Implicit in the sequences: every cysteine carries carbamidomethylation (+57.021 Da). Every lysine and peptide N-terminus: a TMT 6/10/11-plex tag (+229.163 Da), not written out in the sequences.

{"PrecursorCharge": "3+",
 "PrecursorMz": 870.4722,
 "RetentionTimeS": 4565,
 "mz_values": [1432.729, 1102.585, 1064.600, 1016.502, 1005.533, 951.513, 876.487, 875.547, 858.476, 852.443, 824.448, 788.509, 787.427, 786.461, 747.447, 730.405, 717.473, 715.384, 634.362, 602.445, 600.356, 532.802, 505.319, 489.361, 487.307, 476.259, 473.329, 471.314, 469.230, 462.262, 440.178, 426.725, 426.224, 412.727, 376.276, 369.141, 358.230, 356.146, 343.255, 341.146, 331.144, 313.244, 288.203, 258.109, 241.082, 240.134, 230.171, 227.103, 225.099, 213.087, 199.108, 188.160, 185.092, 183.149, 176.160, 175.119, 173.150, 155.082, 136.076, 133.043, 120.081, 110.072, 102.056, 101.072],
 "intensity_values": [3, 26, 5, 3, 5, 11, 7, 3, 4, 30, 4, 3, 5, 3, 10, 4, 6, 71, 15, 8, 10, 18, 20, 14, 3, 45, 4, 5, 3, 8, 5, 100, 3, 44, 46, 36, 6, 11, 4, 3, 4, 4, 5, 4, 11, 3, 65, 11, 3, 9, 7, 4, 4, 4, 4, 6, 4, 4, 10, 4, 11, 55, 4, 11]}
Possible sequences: {"QLEDHVLIGCLPEELEEK": 0.99}
Mods: only the fixed ones | Theoretical neutral mass: 2608.3824 Da | Cleavages seen: 15 of 17 | Protein: Golgin subfamily A member 4 (Golga4, Q91VW5) | Observed mass: 2608.395 Da | Residues the ladder does not order: G9-L11
Interpreted peaks: 101.07 imm. Q, 102.06 imm. E, 110.07 imm. H, 133.04 imm. C(cam), 199.11 internal PE-CO, 227.10 internal PE, 230.17 intact tag, 331.14 internal IGC, 356.15 internal PEE, 358.23 b1, 376.28 y1, 426.73 b5++, 469.23 internal LPEE, 471.31 b2, 476.26 b6++, 487.31 y2-H2O, 505.32 y2, 532.80 b7++, 600.36 b3, 634.36 y3, 715.38 b4, 747.45 y4, 824.45 a5, 852.44 b5, 858.48 y5-H2O, 876.49 y5, 951.51 b6, 1005.53 y6, 1064.60 b7, 1102.59 y7, 1432.73 y10

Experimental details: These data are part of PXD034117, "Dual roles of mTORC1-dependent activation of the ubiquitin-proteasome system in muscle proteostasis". Sample species: Mus musculus. Sample conditions: material: skeletal muscle. Protease used: trypsin. Instrument: Q Exactive HF.